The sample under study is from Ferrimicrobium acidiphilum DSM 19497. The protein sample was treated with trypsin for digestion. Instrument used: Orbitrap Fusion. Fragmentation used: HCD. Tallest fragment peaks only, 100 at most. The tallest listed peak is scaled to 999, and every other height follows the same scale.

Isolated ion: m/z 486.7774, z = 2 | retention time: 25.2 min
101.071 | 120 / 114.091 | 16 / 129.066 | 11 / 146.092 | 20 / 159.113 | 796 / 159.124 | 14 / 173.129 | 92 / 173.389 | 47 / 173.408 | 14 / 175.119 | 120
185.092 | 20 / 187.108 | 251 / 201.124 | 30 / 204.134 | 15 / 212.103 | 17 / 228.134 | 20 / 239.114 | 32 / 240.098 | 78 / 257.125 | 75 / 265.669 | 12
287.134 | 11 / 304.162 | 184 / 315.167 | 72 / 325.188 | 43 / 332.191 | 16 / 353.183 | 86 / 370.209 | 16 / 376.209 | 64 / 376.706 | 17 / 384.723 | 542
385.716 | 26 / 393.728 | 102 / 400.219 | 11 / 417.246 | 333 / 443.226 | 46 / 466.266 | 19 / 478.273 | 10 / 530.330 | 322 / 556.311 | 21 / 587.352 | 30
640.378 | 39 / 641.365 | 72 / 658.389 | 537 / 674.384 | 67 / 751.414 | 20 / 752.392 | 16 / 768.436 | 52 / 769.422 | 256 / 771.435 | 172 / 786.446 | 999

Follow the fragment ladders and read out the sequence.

Given a precursor m/z of 486.7774 and a charge of 2+, the neutral mass equals 971.540 Da.

Stepping through the y ions from the C-terminus, beginning from water plus a proton (19.018):
y1 175.119: +156.101 = R
y2 304.162: +129.043 = a gap consistent with E
y3 417.246: +113.084 = L/I
y4 530.330: +113.084 = L/I
y5 658.389: +128.059 = Q
y6 786.446: +128.057 = Q
How far from the last y ion to MH+? 186.10 = a gap, perhaps S + V

Series: b; read from: N-terminus; start: a proton (1.007):
b2 187.108: +186.101 = a gap, perhaps S + V
b3 315.167: +128.059 = Q
b4 443.226: +128.059 = Q
b5 556.311: +113.085 = L/I
Remainder from the last b ion to MH+ minus water: 398.23 = an unread stretch

Together the steps give (186.101 Da)QQLL(129.043 Da)R, with each open stretch written as its mass. Mass does not tell L from I, so L stands for either.

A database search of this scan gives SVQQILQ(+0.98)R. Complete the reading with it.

Gap 186.101 -> SV (186.100)
Gap 129.043 -> Q(+0.98) (129.043)
Peptide mass: 971.540 Da (calculated).

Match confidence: 99%
Ions assigned: 786.446 -> y6, 159.113 -> a2, 658.389 -> y5, 417.246 -> y3, 530.330 -> y4, 769.422 -> y6-NH3, 187.108 -> b2, 304.162 -> y2, 175.119 -> y1, 101.071 -> imm Q, 393.728 -> y6++, 257.125 -> internal QQ, 315.167 -> b3, 641.365 -> y5-NH3, 443.226 -> b4, 556.311 -> b5, 228.134 -> internal VQ, 370.209 -> internal QQI, 265.669 -> y4++, 287.134 -> y2-NH3, 400.219 -> y3-NH3